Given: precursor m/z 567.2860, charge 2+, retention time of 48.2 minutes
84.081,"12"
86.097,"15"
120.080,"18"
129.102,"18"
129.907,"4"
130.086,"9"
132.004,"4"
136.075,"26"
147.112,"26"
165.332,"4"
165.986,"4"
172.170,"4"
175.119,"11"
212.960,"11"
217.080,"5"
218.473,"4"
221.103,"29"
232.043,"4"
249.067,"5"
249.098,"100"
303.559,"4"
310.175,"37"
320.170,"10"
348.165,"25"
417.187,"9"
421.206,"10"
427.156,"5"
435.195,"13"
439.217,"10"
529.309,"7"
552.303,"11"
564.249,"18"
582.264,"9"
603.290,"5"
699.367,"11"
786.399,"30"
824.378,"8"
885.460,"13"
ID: (pyro)-QHVSFIEYK
Estimated probability: 99%
Modifications: cyclisation to pyroglutamate on the N-terminus | Molecular formula: C54H76N12O15 | Calculated mass: 1132.5553 Da | Bonds covered: 7 of 8 | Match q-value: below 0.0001
Explained peaks:
84.081,"12" imm K-NH3
86.097,"15" imm L/I
120.080,"18" imm F
129.102,"18" y1-H2O
129.907,"4" unassigned
130.086,"9" y1-NH3
132.004,"4" unassigned
136.075,"26" imm Y
147.112,"26" y1
165.332,"4" unassigned
165.986,"4" unassigned
172.170,"4" unassigned
175.119,"11" unassigned
212.960,"11" unassigned
217.080,"5" unassigned
218.473,"4" unassigned
221.103,"29" a2
232.043,"4" unassigned
249.067,"5" unassigned
249.098,"100" b2
303.559,"4" unassigned
310.175,"37" y2
320.170,"10" a3
348.165,"25" b3
417.187,"9" b4-H2O
421.206,"10" y3-H2O
427.156,"5" unassigned
435.195,"13" b4
439.217,"10" y3
529.309,"7" unassigned
552.303,"11" y4
564.249,"18" b5-H2O
582.264,"9" b5
603.290,"5" unassigned
699.367,"11" y5
786.399,"30" y6
824.378,"8" b7
885.460,"13" y7

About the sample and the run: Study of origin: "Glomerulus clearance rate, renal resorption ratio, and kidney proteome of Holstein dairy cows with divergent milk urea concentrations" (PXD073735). The sample originates from Bos taurus. Recorded for this sample: strain: German Holstein; material: kidney cortex and medulla; medium: total mixed ration, 15% crude protein. For digestion, trypsin was used. Spectra from Q Exactive HF.